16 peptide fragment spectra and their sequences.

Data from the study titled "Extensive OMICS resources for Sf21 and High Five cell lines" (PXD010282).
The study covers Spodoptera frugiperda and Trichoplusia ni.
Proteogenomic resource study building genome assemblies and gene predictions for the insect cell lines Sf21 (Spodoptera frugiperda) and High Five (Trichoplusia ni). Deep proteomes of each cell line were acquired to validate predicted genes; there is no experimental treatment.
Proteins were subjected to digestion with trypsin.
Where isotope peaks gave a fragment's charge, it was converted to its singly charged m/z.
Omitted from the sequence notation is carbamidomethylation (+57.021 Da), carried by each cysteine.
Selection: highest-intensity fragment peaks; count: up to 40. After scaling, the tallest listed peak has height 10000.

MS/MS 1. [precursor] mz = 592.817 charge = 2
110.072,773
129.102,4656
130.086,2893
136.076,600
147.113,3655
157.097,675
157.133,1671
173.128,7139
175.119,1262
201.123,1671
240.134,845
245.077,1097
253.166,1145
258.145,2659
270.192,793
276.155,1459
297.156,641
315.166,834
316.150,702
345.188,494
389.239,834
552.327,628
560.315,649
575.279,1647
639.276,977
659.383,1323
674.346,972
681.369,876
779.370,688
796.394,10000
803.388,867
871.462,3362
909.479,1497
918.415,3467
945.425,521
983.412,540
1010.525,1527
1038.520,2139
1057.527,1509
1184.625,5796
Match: LRGPQEDIEK
Posterior probability: 0.99
Alternatives: -
Calculated monoisotopic mass: 1183.6197 Da
Measured neutral mass: 1183.619 Da
Peaks accounted for:
129.10: y1-H2O
130.09: y1-NH3
147.11: y1
253.17: b2-NH3
258.15: y2-H2O
270.19: b2
276.16: y2
389.24: y3
552.33: b5
681.37: b6
779.37: b7-NH3
796.39: b7
909.48: b8
1010.53: a9
1038.52: b9
1184.63: prec

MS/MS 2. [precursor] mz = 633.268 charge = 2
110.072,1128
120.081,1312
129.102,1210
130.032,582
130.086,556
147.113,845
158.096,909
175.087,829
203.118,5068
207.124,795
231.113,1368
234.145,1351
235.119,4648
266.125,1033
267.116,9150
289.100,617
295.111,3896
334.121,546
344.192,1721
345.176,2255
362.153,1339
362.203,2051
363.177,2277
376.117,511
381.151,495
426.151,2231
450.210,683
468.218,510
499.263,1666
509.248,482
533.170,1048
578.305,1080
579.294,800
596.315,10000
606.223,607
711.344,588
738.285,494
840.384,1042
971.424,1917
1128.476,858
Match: M(+15.99)FMEDPHQSK
Posterior probability: 0.99
Alternatives: -
Calculated monoisotopic mass: 1264.5216 Da
Measured neutral mass: 1264.521 Da
Peaks accounted for:
110.07: imm. H
120.08: imm. F
129.10: y1-H2O
130.09: y1-NH3
147.11: y1
207.12: int. PH-CO
231.11: b2-CH4SO
234.15: y2
235.12: int. PH
266.13: int. HQ
267.12: a2
295.11: b2
344.19: y3-H2O
345.18: y3-NH3
362.15: b3-CH4SO
362.20: y3
363.18: int. PHQ
376.12: int. MED
426.15: b3
450.21: int. PHQS
499.26: y4
578.31: y5-H2O
579.29: y5-NH3
596.32: y5
606.22: b5-CH4SO
711.34: y6
840.38: y7
971.42: y8

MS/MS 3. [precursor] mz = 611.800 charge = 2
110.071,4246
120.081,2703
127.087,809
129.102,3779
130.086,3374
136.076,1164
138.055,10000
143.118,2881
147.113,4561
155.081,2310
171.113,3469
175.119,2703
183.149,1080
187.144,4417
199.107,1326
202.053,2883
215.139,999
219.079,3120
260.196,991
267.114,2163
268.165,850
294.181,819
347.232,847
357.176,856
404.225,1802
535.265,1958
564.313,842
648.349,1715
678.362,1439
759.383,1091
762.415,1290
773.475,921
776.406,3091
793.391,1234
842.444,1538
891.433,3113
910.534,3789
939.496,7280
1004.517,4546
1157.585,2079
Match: AM(+15.99)LDQLMGTAR
Posterior probability: 0.99
Alternatives: -
Calculated monoisotopic mass: 1221.5846 Da
Measured neutral mass: 1221.585 Da
Peaks accounted for:
155.08: b2-CH4SO
175.12: y1
219.08: b2
268.17: b3-CH4SO
357.18: int. LDQ
404.23: y4
535.27: y5
648.35: y6
759.38: y7-NH3
776.41: y7
891.43: y8
1004.52: y9

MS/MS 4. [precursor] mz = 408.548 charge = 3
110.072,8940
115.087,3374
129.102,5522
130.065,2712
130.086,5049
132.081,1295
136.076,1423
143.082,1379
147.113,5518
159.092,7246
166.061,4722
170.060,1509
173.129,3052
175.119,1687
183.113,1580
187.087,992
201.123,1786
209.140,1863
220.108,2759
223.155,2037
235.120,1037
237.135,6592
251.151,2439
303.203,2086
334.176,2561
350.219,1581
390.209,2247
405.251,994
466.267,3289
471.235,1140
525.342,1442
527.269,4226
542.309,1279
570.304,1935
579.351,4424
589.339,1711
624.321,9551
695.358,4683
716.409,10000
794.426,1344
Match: AAWTVAPHSQR
Posterior probability: 0.99
Alternatives: -
Calculated monoisotopic mass: 1222.6207 Da
Measured neutral mass: 1222.622 Da
Peaks accounted for:
110.07: imm. H
115.09: a2
143.08: b2
159.09: imm. W
175.12: y1
390.21: y3
527.27: y4
624.32: y5
695.36: y6
794.43: y7

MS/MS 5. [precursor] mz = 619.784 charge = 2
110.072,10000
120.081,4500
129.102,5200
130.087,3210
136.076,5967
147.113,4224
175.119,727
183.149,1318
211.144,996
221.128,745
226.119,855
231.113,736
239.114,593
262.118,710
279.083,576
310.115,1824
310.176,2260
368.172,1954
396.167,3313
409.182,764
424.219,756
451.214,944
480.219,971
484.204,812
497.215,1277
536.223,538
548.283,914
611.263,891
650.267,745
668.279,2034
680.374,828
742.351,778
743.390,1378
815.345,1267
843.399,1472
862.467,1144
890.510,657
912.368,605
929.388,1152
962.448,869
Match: (-17.03)-QFHTGNFNYK
Posterior probability: 0.99
Alternatives: -
Calculated monoisotopic mass: 1237.5516 Da
Measured neutral mass: 1237.553 Da
Peaks accounted for:
110.07: imm. H
120.08: imm. F
129.10: y1-H2O
130.09: y1-NH3
136.08: imm. Y
147.11: y1
231.11: a2
239.11: int. HT
262.12: int. NF
310.18: y2
368.17: a3
396.17: b3
424.22: y3
497.22: b4
536.22: b5-H2O
650.27: b6-H2O
668.28: b6
742.35: y6
815.35: b7
843.40: y7
912.37: b8-NH3
929.39: b8
962.45: y8-H2O

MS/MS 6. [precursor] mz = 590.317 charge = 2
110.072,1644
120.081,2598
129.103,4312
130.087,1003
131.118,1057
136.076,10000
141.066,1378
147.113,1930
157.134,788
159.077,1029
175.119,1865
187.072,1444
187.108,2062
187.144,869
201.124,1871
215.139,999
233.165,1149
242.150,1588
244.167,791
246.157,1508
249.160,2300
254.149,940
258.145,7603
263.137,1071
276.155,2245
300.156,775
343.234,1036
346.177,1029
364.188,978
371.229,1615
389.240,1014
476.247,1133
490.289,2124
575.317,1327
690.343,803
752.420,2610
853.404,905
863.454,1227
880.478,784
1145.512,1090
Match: ADLQYVTIEK
Posterior probability: 0.99
Alternatives: -
Calculated monoisotopic mass: 1178.6183 Da
Measured neutral mass: 1178.619 Da
Peaks accounted for:
129.10: y1-H2O
130.09: y1-NH3
136.08: imm. Y
147.11: y1
159.08: a2
187.07: b2
187.14: int. TI-CO
201.12: int. VT
215.14: int. TI
242.15: int. LQ
258.15: y2-H2O
263.14: int. YV
276.16: y2
300.16: b3
346.18: int. YVT-H2O
364.19: int. YVT
371.23: y3-H2O
389.24: y3
490.29: y4
690.34: b6
752.42: y6
863.45: y7-NH3
880.48: y7

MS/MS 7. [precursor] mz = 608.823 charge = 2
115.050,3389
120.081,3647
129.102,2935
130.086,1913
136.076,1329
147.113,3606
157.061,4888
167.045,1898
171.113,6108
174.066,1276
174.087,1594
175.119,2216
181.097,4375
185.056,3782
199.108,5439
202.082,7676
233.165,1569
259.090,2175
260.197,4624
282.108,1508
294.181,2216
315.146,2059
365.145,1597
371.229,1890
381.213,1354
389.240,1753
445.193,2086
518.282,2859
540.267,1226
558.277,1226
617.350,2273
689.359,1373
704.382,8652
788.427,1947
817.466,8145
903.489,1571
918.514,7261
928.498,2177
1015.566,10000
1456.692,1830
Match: SNPTLSVEELK
Posterior probability: 0.99
Alternatives: -
Calculated monoisotopic mass: 1215.6347 Da
Measured neutral mass: 1215.631 Da
Peaks accounted for:
129.10: y1-H2O
130.09: y1-NH3
147.11: y1
171.11: int. PT-CO
174.09: a2
181.10: int. PT-H2O
185.06: b2-NH3
199.11: int. PT
202.08: b2
260.20: y2
282.11: b3-NH3
371.23: y3-H2O
389.24: y3
445.19: int. SVEE
518.28: y4
617.35: y5
704.38: y6
817.47: y7
918.51: y8
1015.57: y9

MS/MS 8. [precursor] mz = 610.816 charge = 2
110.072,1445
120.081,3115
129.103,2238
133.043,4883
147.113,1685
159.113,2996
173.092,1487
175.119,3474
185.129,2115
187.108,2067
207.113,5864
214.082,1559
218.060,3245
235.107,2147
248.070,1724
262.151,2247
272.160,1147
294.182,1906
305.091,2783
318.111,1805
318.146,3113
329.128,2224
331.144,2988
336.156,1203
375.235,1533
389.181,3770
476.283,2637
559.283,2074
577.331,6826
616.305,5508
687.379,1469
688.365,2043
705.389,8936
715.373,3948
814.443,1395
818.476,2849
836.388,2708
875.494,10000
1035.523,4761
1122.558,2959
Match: SFTAVVGPNGSGK
Posterior probability: 0.99
Alternatives: -
Calculated monoisotopic mass: 1219.6197 Da
Measured neutral mass: 1219.617 Da
Peaks accounted for:
120.08: imm. F
129.10: y1-H2O
147.11: y1
187.11: y2-NH3
207.11: a2
235.11: b2
272.16: int. TAV
318.15: b3-H2O
336.16: b3
389.18: b4-H2O
559.28: y6
616.31: y7
715.37: y8
814.44: y9

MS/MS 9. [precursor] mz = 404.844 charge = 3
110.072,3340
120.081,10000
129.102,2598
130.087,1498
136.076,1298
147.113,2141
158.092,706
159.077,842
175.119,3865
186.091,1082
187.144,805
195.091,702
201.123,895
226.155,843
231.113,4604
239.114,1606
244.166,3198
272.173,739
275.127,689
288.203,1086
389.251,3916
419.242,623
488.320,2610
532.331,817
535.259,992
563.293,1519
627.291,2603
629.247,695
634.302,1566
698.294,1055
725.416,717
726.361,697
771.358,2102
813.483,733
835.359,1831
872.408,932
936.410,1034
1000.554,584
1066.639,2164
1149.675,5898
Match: EFTHCM(+15.99)FPK
Posterior probability: 0.99
Alternatives: -
Calculated monoisotopic mass: 1211.5104 Da
Measured neutral mass: 1211.510 Da
Peaks accounted for:
110.07: imm. H
120.08: imm. F
129.10: y1-H2O
130.09: y1-NH3
147.11: y1
226.16: y2-H2O
244.17: y2
634.30: y5-CH4SO
698.29: y5
771.36: y6-CH4SO
835.36: y6
872.41: y7-CH4SO
936.41: y7

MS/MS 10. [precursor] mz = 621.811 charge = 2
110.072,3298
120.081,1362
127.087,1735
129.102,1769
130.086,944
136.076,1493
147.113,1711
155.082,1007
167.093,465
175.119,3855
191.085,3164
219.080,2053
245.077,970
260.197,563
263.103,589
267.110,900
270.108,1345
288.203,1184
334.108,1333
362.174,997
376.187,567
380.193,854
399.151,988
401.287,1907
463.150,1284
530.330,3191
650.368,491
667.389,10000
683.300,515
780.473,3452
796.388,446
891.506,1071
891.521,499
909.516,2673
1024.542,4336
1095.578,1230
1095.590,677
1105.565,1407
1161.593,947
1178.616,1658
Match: M(+15.99)ADEIHEIIR
Posterior probability: 0.99
Alternatives: -
Calculated monoisotopic mass: 1241.6074 Da
Measured neutral mass: 1241.607 Da
Peaks accounted for:
110.07: imm. H
155.08: b2-CH4SO
175.12: y1
191.09: a2
219.08: b2
245.08: int. DE
267.11: int. HE
270.11: b3-CH4SO
288.20: y2
334.11: b3
380.19: int. EIH
399.15: b4-CH4SO
401.29: y3
463.15: b4
530.33: y4
650.37: y5-NH3
667.39: y5
780.47: y6
891.51: y7-H2O
909.52: y7
1024.54: y8
1095.58: y9

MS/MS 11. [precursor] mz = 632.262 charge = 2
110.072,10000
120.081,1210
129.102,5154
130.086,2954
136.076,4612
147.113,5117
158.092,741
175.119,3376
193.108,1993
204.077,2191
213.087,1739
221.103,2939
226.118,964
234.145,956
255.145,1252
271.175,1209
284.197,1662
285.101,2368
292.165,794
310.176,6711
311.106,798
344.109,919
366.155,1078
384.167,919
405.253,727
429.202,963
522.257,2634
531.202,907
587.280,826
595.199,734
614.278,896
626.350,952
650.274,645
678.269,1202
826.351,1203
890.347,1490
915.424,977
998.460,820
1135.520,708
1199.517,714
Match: HM(+15.99)YM(+15.99)FPDYK
Posterior probability: 0.99
Alternatives: -
Calculated monoisotopic mass: 1262.5100 Da
Measured neutral mass: 1262.509 Da
Peaks accounted for:
110.07: imm. H
120.08: imm. F
129.10: y1-H2O
130.09: y1-NH3
136.08: imm. Y
147.11: y1
213.09: int. PD
221.10: b2-CH4SO
285.10: b2
292.17: y2-H2O
310.18: y2
311.11: int. M(+15.99)Y
384.17: b3-CH4SO
522.26: y4
531.20: b4-CH4SO
595.20: b4
678.27: b5-CH4SO
890.35: b7-CH4SO
915.42: y7-CH4SO

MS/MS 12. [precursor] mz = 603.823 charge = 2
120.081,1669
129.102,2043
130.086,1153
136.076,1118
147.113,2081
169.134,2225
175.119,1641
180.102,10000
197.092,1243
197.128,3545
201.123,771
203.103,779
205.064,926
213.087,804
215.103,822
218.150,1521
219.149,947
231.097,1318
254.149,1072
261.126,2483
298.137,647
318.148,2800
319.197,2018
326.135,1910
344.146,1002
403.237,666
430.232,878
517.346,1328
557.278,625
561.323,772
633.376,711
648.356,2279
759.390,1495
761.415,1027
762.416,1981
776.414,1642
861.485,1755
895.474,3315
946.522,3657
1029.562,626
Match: LM(+15.99)GLQSLETAK
Posterior probability: 0.99
Alternatives: -
Calculated monoisotopic mass: 1205.6326 Da
Source protein: pseudouridine 5'-phosphatase (LOC118277999, A0A2H1WMW9)
Measured neutral mass: 1205.631 Da
Peaks accounted for:
129.10: y1-H2O
130.09: y1-NH3
147.11: y1
197.13: b2-CH4SO
201.12: y2-NH3
218.15: y2
254.15: b3-CH4SO
261.13: b2
318.15: b3
319.20: y3
430.23: y4-H2O
561.32: y5
648.36: y6
759.39: y7-NH3
776.41: y7
946.52: y9
1029.56: y10-CH4SO

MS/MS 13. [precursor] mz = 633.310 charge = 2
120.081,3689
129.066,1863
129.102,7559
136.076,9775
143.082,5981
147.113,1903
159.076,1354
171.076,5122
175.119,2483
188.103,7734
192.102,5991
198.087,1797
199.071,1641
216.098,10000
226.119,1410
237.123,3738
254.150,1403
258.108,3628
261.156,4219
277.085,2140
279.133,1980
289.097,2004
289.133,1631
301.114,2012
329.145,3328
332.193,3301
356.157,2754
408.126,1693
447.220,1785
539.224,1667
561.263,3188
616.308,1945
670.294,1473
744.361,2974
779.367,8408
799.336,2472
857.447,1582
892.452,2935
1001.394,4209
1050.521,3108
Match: NTGTLFANDANK
Posterior probability: 0.99
Alternatives: -
Calculated monoisotopic mass: 1264.6048 Da
Measured neutral mass: 1264.605 Da
Peaks accounted for:
120.08: imm. F
129.10: y1-H2O
147.11: y1
159.08: int. TG
188.10: a2
198.09: b2-H2O
199.07: b2-NH3
216.10: b2
261.16: y2
301.11: int. AND
332.19: y3
356.16: b4-H2O
447.22: y4
561.26: y5
616.31: b6-H2O
779.37: y7
892.45: y8
1050.52: y10

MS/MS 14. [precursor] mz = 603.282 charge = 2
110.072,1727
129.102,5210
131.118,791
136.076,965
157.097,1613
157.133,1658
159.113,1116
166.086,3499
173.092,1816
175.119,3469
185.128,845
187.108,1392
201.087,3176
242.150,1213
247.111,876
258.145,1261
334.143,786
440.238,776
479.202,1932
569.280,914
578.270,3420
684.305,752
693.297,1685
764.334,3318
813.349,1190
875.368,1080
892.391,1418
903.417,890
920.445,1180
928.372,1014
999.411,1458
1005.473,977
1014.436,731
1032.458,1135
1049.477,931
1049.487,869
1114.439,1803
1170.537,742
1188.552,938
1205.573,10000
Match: AELQADVGSCR
Posterior probability: 0.99
Alternatives: -
Calculated monoisotopic mass: 1204.5506 Da
Source protein: Structural maintenance of chromosomes protein (LOC118268960, A0A2H1WK95)
Measured neutral mass: 1204.549 Da
Peaks accounted for:
173.09: a2
175.12: y1
201.09: b2
479.20: y4
578.27: y5
693.30: y6
764.33: y7
875.37: y8-NH3
892.39: y8
1005.47: y9

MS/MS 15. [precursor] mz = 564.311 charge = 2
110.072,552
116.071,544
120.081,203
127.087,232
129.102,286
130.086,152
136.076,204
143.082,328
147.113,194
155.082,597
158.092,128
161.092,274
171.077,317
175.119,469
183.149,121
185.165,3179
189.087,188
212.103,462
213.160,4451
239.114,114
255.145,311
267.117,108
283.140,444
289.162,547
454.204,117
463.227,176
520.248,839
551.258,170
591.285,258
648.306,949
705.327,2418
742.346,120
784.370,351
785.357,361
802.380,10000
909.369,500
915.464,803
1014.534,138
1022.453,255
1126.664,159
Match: IVIPGGAGGSGSR
Posterior probability: 0.99
Alternatives: -
Calculated monoisotopic mass: 1126.6095 Da
Measured neutral mass: 1126.607 Da
Peaks accounted for:
127.09: int. PG-CO
155.08: int. PG
158.09: y1-NH3
175.12: y1
185.17: a2
212.10: int. PGG
213.16: b2
283.14: int. PGGA
463.23: y5
520.25: y6
591.29: y7
648.31: y8
705.33: y9
784.37: y10-H2O
785.36: y10-NH3
802.38: y10
915.46: y11
1014.53: y12

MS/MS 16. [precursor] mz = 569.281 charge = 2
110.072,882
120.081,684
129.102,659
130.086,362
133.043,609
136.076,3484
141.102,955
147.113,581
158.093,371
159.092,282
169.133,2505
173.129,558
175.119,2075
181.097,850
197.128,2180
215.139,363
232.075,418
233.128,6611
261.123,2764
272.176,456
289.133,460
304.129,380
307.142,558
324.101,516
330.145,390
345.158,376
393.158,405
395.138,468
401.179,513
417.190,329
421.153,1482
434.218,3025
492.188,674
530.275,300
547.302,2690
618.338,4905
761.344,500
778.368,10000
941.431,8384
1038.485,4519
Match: VPYCALGAMR
Posterior probability: 0.99
Alternatives: -
Calculated monoisotopic mass: 1136.5471 Da
Measured neutral mass: 1136.547 Da
Peaks accounted for:
133.04: imm. C(cam)
136.08: imm. Y
158.09: y1-NH3
169.13: a2
175.12: y1
197.13: b2
232.08: int. CA
233.13: int. PY-CO
261.12: int. PY
289.13: y2-NH3
324.10: int. YC
345.16: int. CAL
395.14: int. YCA
417.19: y4-NH3
421.15: int. PYC
434.22: y4
492.19: int. PYCA
530.28: y5-NH3
547.30: y5
618.34: y6
761.34: y7-NH3
778.37: y7
941.43: y8
1038.49: y9